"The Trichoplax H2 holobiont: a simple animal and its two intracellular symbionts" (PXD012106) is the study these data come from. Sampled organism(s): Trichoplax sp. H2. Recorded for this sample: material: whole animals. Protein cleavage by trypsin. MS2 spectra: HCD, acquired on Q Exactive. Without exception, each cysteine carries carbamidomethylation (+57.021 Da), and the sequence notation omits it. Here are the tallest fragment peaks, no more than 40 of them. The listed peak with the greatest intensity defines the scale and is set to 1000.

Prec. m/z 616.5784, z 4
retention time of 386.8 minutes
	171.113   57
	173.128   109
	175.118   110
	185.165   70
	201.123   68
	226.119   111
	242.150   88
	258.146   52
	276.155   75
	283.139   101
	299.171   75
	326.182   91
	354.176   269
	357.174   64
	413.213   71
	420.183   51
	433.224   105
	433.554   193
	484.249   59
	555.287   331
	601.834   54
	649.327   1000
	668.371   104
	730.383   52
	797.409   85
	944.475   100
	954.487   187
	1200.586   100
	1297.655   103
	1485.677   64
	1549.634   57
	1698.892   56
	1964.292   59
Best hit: AVLNAIEDGALVPGAGAFEIAAHEK (0.90)
Elemental formula: C110H175N29O35
Bond coverage: 11 of 24
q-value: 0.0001
Observed mass: 2462.284 Da
Stretches of unproven order: A1-V2, L3-A10, L11-V12, G14-A17, E24-K25
Ion assignments: 171.113 is b2, 226.119 is int PGA, 242.150 is int GAL, 258.146 is y2-H2O, 276.155 is y2, 283.139 is int PGAG, 299.171 is int LNA, 326.182 is y6-NH3++, 354.176 is int PGAGA, 357.174 is int DGAL, 413.213 is y3, 433.224 is y13+++, 484.249 is y4, 555.287 is y5, 649.327 is y13++, 668.371 is y6, 797.409 is y7, 944.475 is y8, 954.487 is b10, 1200.586 is y12, 1297.655 is y13